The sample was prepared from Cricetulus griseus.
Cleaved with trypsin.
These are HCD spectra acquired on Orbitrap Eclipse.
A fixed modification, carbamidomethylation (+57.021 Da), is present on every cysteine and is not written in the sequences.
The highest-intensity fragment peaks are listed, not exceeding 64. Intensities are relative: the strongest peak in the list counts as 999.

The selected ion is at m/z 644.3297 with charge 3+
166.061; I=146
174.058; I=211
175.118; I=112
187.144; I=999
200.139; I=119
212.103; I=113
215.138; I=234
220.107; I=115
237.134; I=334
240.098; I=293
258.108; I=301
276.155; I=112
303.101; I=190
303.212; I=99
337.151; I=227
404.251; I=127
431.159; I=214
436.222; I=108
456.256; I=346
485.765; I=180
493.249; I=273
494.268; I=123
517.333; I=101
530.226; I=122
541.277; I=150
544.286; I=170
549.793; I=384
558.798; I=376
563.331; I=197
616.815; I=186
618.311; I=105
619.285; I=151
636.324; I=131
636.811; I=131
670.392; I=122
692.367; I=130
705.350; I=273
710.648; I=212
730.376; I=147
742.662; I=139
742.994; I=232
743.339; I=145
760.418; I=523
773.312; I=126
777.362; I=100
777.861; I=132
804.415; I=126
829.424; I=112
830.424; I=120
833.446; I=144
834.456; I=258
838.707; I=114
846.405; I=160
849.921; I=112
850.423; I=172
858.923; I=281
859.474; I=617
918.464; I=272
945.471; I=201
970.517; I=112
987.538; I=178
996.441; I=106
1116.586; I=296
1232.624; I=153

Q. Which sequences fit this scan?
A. TIEQNLSNINVSEADRK
Match confidence: 99%

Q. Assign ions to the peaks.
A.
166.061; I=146 [unknown]
174.058; I=211 [unknown]
175.118; I=112 [unknown]
187.144; I=999 [a_2]
200.139; I=119 [unknown]
212.103; I=113 [unknown]
215.138; I=234 [b_2]
220.107; I=115 [unknown]
237.134; I=334 [unknown]
240.098; I=293 [unknown]
258.108; I=301 [unknown]
276.155; I=112 [unknown]
303.101; I=190 [unknown]
303.212; I=99 [y_2]
337.151; I=227 [unknown]
404.251; I=127 [unknown]
431.159; I=214 [unknown]
436.222; I=108 [unknown]
456.256; I=346 [unknown]
485.765; I=180 [unknown]
493.249; I=273 [unknown]
494.268; I=123 [unknown]
517.333; I=101 [unknown]
530.226; I=122 [unknown]
541.277; I=150 [unknown]
544.286; I=170 [unknown]
549.793; I=384 [unknown]
558.798; I=376 [unknown]
563.331; I=197 [unknown]
616.815; I=186 [y_11^2]
618.311; I=105 [y_5]
619.285; I=151 [unknown]
636.324; I=131 [unknown]
636.811; I=131 [unknown]
670.392; I=122 [unknown]
692.367; I=130 [unknown]
705.350; I=273 [y_6]
710.648; I=212 [unknown]
730.376; I=147 [y_13^2]
742.662; I=139 [unknown]
742.994; I=232 [unknown]
743.339; I=145 [unknown]
760.418; I=523 [unknown]
773.312; I=126 [unknown]
777.362; I=100 [unknown]
777.861; I=132 [unknown]
804.415; I=126 [y_7]
829.424; I=112 [unknown]
830.424; I=120 [unknown]
833.446; I=144 [unknown]
834.456; I=258 [unknown]
838.707; I=114 [unknown]
846.405; I=160 [unknown]
849.921; I=112 [y_15-18^2]
850.423; I=172 [y_15-17^2]
858.923; I=281 [y_15^2]
859.474; I=617 [unknown]
918.464; I=272 [y_8]
945.471; I=201 [unknown]
970.517; I=112 [unknown]
987.538; I=178 [unknown]
996.441; I=106 [unknown]
1116.586; I=296 [unknown]
1232.624; I=153 [y_11]
Likely also present: VHQGAPLSEAPHDDAHGNFQYDHEAFLGR [z=5] - y_1 175.118, b_2 237.134, b_5 493.249, y_5 563.331, y_6 692.367, y_7 829.424